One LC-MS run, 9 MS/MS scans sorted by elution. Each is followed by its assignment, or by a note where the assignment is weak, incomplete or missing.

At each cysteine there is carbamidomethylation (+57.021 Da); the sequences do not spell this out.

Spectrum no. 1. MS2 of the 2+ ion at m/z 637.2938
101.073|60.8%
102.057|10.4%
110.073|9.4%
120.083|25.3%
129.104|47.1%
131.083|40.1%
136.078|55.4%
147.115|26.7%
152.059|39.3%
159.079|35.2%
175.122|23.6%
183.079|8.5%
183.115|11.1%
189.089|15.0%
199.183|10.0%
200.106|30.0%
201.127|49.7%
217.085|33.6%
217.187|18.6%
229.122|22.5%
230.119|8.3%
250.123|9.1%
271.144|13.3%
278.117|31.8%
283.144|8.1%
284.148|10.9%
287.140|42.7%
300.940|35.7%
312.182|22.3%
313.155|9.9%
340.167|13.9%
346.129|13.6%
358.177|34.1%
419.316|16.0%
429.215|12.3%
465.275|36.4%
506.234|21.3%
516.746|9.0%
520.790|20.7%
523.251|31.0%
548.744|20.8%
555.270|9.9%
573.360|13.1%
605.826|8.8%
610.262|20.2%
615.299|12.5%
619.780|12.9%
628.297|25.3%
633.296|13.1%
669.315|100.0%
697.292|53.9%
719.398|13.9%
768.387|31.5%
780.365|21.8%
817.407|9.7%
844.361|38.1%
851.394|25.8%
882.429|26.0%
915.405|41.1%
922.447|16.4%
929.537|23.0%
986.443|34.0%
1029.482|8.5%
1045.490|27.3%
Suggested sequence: SAQAAFSSM[+15.9949]NDK picked at isotope +1 (confidence 99%)
Assignments: 147.115: y1+, 610.262: y5+, 697.292: y6+, 844.361: y7+, 915.405: y8+, 986.443: y9+, 159.079: b2+, 287.140: b3+, 358.177: b4+, 429.215: b5+, 129.104: y1-H2O+, 633.296: y6-CH4SO+, 780.365: y7-CH4SO+, 922.447: y9-CH4SO+, 548.744: y10-H2O++, 340.167: b4-H2O+, 131.083: a2+, 271.144: internal AQA, 101.073: imm Q, 120.083: imm F

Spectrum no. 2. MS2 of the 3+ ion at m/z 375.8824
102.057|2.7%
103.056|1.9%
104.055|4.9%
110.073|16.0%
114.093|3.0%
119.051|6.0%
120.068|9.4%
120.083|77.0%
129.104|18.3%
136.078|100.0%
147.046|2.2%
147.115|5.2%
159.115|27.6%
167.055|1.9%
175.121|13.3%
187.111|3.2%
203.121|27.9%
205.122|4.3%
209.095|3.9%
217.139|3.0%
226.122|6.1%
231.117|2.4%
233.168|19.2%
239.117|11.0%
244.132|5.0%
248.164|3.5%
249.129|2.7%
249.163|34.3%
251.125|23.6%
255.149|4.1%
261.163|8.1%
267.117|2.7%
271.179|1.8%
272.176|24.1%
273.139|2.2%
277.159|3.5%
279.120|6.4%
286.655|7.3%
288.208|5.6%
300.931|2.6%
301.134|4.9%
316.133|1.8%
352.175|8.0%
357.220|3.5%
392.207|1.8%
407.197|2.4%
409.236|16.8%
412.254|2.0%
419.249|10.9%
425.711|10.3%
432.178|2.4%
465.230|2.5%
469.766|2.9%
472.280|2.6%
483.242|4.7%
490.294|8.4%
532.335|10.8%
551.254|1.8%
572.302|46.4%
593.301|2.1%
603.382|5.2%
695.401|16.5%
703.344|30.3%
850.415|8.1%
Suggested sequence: SVDKYLMIR picked at isotope +1 (confidence 99%)
Assignments: 175.121: y1+, 288.208: y2+, 419.249: y3+, 532.335: y4+, 695.401: y5+, 412.254: y6++, 469.766: y7++, 187.111: b2+, 593.301: b5+, 271.179: y2-NH3+, 159.115: a2+, 407.197: internal DKY, 104.055: imm M, 136.078: imm Y

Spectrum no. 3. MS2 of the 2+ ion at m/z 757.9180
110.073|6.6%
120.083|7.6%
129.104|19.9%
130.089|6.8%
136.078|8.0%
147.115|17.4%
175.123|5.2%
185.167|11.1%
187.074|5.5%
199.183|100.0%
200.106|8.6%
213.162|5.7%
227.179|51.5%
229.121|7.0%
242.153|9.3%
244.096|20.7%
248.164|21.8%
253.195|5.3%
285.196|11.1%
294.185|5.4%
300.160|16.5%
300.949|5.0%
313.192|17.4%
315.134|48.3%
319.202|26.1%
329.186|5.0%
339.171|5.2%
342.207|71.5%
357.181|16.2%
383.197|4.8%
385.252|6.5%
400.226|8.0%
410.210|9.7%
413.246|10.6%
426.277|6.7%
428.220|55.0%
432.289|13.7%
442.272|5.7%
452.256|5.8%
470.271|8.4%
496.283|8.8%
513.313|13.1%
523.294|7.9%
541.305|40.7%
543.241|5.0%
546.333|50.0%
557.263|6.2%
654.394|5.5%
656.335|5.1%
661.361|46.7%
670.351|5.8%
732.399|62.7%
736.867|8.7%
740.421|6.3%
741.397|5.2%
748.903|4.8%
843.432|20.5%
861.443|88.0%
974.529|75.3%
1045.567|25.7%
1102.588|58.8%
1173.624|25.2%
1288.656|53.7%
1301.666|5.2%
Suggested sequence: ILDAGAIEAN[+0.9840]NIATK (confidence 95%); alternatively ILDAGAIEANN[+0.9840]IATK (confidence 5%)
Localization is not certain.
Assignments, assuming the first: 147.115: y1+, 248.164: y2+, 319.202: y3+, 432.289: y4+, 546.333: y5+, 661.361: y6+, 732.399: y7+, 861.443: y8+, 974.529: y9+, 1045.567: y10+, 1102.588: y11+, 1173.624: y12+, 1288.656: y13+, 227.179: b2+, 342.207: b3+, 413.246: b4+, 470.271: b5+, 541.305: b6+, 654.394: b7+, 129.104: y1-H2O+, 130.089: y1-NH3+, 843.432: y8-H2O+, 452.256: b5-H2O+, 523.294: b6-H2O+, 199.183: a2+, 385.252: a4+, 442.272: a5+, 513.313: a6+, 187.074: internal DA, 200.106: internal AGA, 229.121: internal LD, 242.153: internal GAI, 244.096: internal DAG, 300.160: internal LDA, 313.192: internal AGAI, 315.134: internal DAGA, 357.181: internal LDAG, 400.226: internal NIAT

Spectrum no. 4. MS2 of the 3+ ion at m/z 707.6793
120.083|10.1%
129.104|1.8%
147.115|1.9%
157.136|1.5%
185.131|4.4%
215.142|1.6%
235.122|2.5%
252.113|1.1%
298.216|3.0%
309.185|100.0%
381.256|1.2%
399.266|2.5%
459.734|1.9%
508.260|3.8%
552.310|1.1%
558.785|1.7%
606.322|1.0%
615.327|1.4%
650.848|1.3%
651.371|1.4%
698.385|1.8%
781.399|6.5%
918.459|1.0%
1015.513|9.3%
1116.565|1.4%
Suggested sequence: NHMSAWNTGNNEIVYLEK picked at isotope +1 (confidence 60%)
Assignments: 147.115: y1+, 552.310: y4+, 651.371: y5+, 252.113: b2+, 781.399: y13-H2O++

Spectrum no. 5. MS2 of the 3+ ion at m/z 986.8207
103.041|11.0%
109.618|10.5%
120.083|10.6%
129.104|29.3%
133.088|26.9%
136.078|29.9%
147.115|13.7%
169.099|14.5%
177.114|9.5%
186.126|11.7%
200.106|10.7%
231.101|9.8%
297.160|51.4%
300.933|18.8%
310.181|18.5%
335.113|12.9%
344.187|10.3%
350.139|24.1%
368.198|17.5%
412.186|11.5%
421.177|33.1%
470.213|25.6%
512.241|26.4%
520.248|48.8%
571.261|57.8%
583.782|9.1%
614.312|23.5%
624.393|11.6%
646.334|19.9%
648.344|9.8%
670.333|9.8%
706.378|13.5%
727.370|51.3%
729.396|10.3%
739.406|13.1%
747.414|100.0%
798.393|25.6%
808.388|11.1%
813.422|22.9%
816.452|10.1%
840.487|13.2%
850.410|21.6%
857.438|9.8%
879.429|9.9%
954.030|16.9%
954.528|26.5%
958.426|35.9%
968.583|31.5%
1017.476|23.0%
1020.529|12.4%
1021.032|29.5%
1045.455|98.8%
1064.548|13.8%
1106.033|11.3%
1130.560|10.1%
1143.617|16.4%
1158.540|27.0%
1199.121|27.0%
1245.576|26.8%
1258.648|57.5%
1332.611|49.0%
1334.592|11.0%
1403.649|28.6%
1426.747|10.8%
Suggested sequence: ADYAVKVPEGLDPAQASSISCAGVTCYK picked at isotope +1 (confidence 99%)
Assignments: 147.115: y1+, 310.181: y2+, 470.213: y3+, 571.261: y4+, 670.333: y5+, 798.393: y7+, 958.426: y8+, 1045.455: y9+, 1158.540: y10+, 1245.576: y11+, 1332.611: y12+, 1403.649: y13+, 850.410: y16++, 350.139: b3+, 421.177: b4+, 520.248: b5+, 648.344: b6+, 747.414: b7+, 1143.617: b11+, 1258.648: b12+, 1426.747: b14+, 813.422: b16++, 129.104: y1-H2O+, 169.099: internal PA, 200.106: internal AQ, 297.160: internal PAQ, 368.198: internal PAQA, 412.186: internal DPAQ, 512.241: internal PEGLD, 136.078: imm Y

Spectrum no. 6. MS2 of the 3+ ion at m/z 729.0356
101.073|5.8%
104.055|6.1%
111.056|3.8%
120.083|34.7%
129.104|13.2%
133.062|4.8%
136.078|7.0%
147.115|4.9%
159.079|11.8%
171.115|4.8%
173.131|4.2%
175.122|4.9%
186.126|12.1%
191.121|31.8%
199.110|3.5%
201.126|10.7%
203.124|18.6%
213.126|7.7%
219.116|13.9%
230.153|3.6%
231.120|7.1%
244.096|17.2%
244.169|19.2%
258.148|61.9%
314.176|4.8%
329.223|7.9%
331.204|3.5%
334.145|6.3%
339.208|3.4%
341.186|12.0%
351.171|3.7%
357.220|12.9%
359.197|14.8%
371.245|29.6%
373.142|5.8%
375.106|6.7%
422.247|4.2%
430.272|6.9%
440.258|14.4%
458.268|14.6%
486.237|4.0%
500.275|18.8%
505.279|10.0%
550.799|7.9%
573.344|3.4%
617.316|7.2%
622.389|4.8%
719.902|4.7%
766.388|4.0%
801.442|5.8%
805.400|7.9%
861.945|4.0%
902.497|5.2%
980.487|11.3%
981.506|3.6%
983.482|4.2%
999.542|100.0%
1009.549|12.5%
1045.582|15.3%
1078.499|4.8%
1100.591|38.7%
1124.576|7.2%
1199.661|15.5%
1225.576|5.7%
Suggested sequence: AFDQLDQEIDPTFKYEPK picked at isotope +1 (confidence 90%)
Assignments: 147.115: y1+, 244.169: y2+, 1009.549: y8+, 505.279: y8++, 1124.576: y9+, 805.400: y13++, 861.945: y14++, 983.482: y16++, 219.116: b2+, 334.145: b3+, 129.104: y1-H2O+, 191.121: a2+, 373.142: internal DQE, 766.388: internal PTFKYE, 101.073: imm Q, 120.083: imm F, 136.078: imm Y

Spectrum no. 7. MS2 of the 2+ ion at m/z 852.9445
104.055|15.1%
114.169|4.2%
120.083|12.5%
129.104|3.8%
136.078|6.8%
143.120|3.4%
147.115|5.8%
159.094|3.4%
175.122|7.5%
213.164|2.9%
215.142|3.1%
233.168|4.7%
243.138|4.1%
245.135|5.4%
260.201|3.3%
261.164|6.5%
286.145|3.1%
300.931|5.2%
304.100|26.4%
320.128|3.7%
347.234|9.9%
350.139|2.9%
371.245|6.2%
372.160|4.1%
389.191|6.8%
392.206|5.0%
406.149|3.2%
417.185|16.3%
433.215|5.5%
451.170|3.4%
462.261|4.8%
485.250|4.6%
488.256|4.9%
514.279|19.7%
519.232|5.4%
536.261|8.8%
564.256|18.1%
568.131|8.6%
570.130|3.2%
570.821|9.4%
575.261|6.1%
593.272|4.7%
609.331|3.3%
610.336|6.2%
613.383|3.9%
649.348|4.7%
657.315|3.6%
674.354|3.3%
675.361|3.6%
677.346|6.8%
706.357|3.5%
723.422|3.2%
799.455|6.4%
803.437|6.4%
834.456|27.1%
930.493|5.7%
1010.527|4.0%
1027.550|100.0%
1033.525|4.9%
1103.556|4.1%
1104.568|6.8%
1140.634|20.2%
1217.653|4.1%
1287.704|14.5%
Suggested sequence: GDMLFLPMGENKPVR picked at isotope +1 (confidence 99%)
Assignments: 175.122: y1+, 371.245: y3+, 613.383: y5+, 799.455: y7+, 930.493: y8+, 1027.550: y9+, 514.279: y9++, 1140.634: y10+, 570.821: y10++, 1287.704: y11+, 304.100: b3+, 417.185: b4+, 564.256: b5+, 677.346: b6+, 1010.527: y9-NH3+, 389.191: a4+, 536.261: a5+, 649.348: a6+, 233.168: internal LF-CO, 245.135: internal ML, 261.164: internal LF, 392.206: internal MLF, 657.315: internal PMGENK, 104.055: imm M, 120.083: imm F

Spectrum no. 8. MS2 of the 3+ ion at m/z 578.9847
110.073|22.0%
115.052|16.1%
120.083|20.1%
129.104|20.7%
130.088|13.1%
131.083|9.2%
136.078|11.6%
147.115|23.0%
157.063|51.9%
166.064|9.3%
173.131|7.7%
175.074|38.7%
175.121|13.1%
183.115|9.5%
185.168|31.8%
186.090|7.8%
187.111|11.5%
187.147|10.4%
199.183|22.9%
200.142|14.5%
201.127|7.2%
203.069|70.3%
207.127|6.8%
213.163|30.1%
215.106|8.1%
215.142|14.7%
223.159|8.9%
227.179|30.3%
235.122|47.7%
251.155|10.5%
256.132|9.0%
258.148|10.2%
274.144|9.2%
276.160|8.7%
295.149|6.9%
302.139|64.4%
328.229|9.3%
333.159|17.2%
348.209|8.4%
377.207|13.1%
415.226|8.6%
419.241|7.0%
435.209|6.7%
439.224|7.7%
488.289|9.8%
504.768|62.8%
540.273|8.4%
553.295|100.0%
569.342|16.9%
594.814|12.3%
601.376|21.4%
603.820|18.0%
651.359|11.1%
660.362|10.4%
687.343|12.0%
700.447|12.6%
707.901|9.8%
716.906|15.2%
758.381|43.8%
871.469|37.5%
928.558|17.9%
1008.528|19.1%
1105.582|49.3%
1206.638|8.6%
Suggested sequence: SDVLLTPHIAFYTEK picked at isotope +1 (confidence 99%)
Assignments: 147.115: y1+, 276.160: y2+, 377.207: y3+, 540.273: y4+, 687.343: y5+, 758.381: y6+, 871.469: y7+, 1008.528: y8+, 504.768: y8++, 1105.582: y9+, 553.295: y9++, 1206.638: y10+, 603.820: y10++, 660.362: y11++, 716.906: y12++, 203.069: b2+, 302.139: b3+, 415.226: b4+, 129.104: y1-H2O+, 130.088: y1-NH3+, 258.148: y2-H2O+, 594.814: y10-H2O++, 651.359: y11-H2O++, 707.901: y12-H2O++, 175.074: a2+, 274.144: a3+, 185.168: internal VL-CO, 187.111: internal DV-CO, 187.147: internal LT-CO, 199.183: internal LL-CO, 207.127: internal PH-CO, 213.163: internal VL, 215.106: internal DV, 215.142: internal LT, 223.159: internal HI-CO, 227.179: internal LL, 235.122: internal PH, 251.155: internal HI, 328.229: internal LLT, 348.209: internal PHI, 110.073: imm H, 120.083: imm F, 136.078: imm Y

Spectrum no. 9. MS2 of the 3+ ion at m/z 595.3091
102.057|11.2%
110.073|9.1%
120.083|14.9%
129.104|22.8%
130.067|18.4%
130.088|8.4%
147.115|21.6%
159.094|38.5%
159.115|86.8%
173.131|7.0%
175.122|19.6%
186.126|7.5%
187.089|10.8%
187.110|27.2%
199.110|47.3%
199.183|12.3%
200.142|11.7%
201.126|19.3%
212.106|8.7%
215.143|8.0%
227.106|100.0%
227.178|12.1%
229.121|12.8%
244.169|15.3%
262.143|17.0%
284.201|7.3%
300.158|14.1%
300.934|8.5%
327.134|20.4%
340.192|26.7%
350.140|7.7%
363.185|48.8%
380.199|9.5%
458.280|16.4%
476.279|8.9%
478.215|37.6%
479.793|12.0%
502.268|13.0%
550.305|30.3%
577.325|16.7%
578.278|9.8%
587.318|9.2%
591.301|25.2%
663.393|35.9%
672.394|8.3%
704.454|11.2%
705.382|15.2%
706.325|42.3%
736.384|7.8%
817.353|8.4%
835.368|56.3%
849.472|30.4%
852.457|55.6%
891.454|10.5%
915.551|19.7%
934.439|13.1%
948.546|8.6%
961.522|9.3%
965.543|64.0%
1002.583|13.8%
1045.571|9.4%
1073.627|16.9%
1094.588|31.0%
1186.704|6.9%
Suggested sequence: IEHVAIWVEDIDGMR picked at isotope +1 (confidence 99%)
Assignments: 175.122: y1+, 363.185: y3+, 478.215: y4+, 591.301: y5+, 706.325: y6+, 835.368: y7+, 934.439: y8+, 380.199: b3+, 550.305: b5+, 663.393: b6+, 849.472: b7+, 948.546: b8+, 817.353: y7-H2O+, 215.143: a2+, 284.201: internal VAI, 102.057: imm E, 110.073: imm H, 159.094: imm W

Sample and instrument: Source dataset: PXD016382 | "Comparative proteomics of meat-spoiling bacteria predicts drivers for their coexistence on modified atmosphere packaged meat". Peptides were generated by digestion with trypsin. The instrument in this experiment was Q Exactive HF-X; ions were fragmented by HCD.